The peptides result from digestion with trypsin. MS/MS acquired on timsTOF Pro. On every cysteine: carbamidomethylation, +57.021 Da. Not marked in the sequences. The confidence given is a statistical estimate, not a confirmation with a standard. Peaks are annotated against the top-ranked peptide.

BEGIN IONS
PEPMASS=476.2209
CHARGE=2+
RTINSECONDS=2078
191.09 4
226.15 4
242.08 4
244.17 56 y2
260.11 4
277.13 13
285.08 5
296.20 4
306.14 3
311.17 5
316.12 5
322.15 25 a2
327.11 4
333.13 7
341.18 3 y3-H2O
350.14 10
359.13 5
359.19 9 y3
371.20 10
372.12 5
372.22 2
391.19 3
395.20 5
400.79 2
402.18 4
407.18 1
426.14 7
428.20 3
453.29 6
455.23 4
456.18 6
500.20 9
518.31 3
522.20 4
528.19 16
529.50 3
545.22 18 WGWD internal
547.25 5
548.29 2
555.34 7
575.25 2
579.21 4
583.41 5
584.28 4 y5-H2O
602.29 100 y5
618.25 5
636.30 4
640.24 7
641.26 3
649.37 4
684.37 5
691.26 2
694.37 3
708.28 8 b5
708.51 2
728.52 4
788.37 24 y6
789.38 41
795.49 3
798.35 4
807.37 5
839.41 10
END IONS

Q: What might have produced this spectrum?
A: YWGWDPK [99%]